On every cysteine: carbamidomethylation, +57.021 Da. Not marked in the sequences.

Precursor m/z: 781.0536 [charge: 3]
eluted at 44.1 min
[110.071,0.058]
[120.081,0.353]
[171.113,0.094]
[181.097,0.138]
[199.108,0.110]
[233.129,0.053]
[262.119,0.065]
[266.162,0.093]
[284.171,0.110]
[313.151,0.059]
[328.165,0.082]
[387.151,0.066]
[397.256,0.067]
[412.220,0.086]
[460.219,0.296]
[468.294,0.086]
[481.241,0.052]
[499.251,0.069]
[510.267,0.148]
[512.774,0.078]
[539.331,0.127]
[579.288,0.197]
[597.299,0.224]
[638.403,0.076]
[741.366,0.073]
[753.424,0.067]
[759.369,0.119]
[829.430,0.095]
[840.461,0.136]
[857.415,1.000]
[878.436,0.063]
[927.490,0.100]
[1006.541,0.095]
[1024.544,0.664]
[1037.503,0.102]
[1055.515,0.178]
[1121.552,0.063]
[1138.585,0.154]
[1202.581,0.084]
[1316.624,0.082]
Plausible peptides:
- (ac)-GPGSAVSPYPTFNPSSDVAALHK 0.99
Error: +0.1 ppm
Intensity explained: 50%
Source protein: Annexin A1 (ANXA1, P04083)
Order not fixed by the main ion series: P2-F12, H22-K23
Ion assignments:
284.171  y2
397.256  y3
468.294  y4
539.331  y5
638.403  y6
753.424  y7
840.461  y8
927.490  y9
1024.544  y10
512.774  y10²⁺
1138.585  y11
1121.552  y22²⁺
266.162  y2-H2O
412.220  y8-NH3²⁺
1006.541  y10-H2O
313.151  int(PGSA)
387.151  int(PSSD)
460.219  int(PTFN)
499.251  int(PGSAVS)
110.071  immonium H
120.081  immonium F

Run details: The origin of the sample is Homo sapiens. Tandem mass spectra were obtained by HCD.